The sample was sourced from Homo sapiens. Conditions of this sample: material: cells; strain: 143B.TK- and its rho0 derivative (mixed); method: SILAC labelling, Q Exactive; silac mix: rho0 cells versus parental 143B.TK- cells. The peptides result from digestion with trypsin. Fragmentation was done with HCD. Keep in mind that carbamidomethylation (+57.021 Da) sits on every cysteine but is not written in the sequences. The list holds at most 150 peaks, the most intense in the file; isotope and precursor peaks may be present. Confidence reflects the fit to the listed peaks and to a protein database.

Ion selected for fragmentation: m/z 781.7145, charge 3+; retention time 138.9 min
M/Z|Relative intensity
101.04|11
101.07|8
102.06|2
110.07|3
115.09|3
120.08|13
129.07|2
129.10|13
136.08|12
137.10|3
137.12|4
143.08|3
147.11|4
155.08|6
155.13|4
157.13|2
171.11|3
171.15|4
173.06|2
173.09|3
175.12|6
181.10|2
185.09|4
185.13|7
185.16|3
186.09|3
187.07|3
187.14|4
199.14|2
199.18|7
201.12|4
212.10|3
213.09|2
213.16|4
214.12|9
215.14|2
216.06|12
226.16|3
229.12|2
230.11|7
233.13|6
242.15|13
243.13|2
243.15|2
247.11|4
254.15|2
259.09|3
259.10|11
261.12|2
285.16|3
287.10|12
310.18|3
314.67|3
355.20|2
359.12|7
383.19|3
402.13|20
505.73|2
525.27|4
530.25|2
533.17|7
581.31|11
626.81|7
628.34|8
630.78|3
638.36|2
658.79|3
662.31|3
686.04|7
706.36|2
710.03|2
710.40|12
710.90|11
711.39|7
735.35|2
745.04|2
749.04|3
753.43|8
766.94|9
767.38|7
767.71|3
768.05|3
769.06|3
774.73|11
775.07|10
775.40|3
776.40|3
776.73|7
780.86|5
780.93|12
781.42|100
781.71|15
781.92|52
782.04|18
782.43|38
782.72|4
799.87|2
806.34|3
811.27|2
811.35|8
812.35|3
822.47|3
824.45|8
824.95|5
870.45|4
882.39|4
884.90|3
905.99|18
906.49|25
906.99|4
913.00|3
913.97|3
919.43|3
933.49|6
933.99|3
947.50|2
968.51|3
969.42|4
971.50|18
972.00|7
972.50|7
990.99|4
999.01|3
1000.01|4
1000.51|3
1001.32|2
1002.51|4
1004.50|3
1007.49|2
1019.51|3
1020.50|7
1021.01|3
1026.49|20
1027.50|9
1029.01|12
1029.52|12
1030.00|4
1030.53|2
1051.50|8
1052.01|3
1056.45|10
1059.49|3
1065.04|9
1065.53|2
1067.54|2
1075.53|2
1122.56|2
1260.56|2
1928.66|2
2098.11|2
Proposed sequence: [Carbamyl]-GDADMYDLPKKEDALLYQSK, high
Calculated monoisotopic mass: 2342.1100 Da | Error: +5.0 ppm | Share of listed intensity explained: 32% | Cleavages seen: 12 of 19 | Protein match: Emerin (EMD, P50402) | Residues: 69-88 | Taxon: Homo sapiens | Neutral mass: 2342.122 Da
Assignments:
906.49	y15^2 13C
402.13	b4
971.50	y16^2
782.04	precursor^3 13C
905.99	y15^2
781.71	precursor^3
129.10	y1-H2O
216.06	b2
1029.52	y17^2 13C
1029.01	y17^2
287.10	b3
710.40	y12^2
136.08	Imm-Y
710.90	y12^2 13C
101.04	b1
259.10	a3
766.94	y13^2
824.45	y14^2
101.07	Imm-Q
533.17	b5
972.00	y16^2 13C
1020.50	y17-NH3^2
972.50	y16^2 13C2
824.95	y14^2 13C
525.27	y4
906.99	y15^2 13C2
147.11	y1
173.09	y3-NH3^2
630.78	b11-NH3^2
1021.01	y17-NH3^2 13C
822.47	y7
1260.56	b11-NH3
102.06	Imm-E
638.36	y5
710.03	y18^3